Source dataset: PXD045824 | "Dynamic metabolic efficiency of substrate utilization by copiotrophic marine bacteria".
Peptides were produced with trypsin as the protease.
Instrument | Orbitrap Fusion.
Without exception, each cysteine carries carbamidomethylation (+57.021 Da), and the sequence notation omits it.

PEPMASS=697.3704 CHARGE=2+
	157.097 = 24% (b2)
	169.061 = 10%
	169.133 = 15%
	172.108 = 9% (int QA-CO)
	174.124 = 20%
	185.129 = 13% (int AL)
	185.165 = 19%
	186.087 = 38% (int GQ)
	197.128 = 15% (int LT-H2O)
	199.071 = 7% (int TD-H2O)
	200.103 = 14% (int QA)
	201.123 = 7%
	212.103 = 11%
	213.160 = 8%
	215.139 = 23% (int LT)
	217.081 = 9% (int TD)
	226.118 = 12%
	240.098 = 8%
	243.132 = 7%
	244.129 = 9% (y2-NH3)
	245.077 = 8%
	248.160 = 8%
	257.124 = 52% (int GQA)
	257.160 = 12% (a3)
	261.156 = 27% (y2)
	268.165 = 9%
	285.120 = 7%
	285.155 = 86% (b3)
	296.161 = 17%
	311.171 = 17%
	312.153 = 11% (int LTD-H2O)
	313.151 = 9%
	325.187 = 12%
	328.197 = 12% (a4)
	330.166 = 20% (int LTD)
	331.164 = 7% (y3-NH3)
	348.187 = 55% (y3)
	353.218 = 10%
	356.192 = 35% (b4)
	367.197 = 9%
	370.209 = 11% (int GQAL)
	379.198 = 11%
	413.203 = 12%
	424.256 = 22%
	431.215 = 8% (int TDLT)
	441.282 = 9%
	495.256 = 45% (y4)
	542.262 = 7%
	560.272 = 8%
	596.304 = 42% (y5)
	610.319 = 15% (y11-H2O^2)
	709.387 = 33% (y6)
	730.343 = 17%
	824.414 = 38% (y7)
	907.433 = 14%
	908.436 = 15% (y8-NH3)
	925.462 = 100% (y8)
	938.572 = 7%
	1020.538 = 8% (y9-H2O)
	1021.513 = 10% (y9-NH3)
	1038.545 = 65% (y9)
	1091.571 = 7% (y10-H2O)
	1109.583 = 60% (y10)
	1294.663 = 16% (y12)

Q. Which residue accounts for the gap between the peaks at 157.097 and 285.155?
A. That is a gap of 128.058, so it matches glutamine (Q) (residue mass 128.059).

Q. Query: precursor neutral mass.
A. Result 1392.726 Da; calc: (m/z − 1.00728) × 2.

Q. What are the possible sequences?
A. VGQALTDLTFSNK
Match probability: 99%

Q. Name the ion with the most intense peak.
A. The ion y8 accounts for m/z 925.462: the last 8 residues (TDLTFSNK), charge 1+.

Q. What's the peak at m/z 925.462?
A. The m/z 925.462 peak is y8, meaning the last 8 residues (TDLTFSNK), charge 1+.

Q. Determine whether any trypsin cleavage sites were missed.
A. No, none.